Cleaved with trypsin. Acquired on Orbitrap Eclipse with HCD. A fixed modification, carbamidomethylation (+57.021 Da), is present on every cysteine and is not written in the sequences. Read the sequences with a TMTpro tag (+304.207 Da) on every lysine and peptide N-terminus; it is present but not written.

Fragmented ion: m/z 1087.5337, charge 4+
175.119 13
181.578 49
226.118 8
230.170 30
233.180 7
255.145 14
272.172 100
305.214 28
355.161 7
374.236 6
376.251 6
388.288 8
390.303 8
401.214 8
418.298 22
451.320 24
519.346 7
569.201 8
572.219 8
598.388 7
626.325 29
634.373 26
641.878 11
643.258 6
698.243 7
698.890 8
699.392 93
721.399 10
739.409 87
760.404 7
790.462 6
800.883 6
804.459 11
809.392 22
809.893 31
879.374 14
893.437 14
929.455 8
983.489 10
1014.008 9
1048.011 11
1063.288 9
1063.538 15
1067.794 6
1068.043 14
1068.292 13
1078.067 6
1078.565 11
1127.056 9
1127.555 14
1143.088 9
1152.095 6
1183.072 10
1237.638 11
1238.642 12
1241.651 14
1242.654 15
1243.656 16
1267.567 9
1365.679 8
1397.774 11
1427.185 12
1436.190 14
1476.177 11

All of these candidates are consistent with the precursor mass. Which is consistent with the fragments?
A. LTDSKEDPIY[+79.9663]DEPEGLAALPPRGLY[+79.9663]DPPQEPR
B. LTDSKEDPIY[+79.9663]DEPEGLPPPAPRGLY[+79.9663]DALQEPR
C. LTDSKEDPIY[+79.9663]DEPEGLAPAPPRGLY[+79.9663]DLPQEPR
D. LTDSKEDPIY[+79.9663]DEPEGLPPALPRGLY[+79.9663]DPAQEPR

Option C.

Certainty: 99%
Assignments:
- 175.119: y1
- 226.118: PQ internal
- 255.145: y2-NH3
- 272.172: y2
- 305.214: whole tag
- 355.161: PQE internal
- 390.303: a1
- 401.214: y3
- 418.298: b1
- 519.346: b2
- 569.201: DPIY[+79.9663] internal
- 626.325: y5
- 634.373: b3
- 641.878: b6^2
- 698.243: PIY[+79.9663]DE internal
- 699.392: b7^2
- 721.399: b4
- 739.409: y6
- 800.883: y13-NH3^2
- 804.459: b9^2
- 809.392: y13^2
- 809.893: y13^2 M+1
- 893.437: y15^2
- 983.489: b11^2
- 1014.008: y18^2
- 1048.011: b12^2
- 1127.056: y20^2
- 1127.555: y20^2 M+1
- 1183.072: y21-NH3^2
- 1267.567: y10
- 1365.679: b19^2
- 1397.774: b7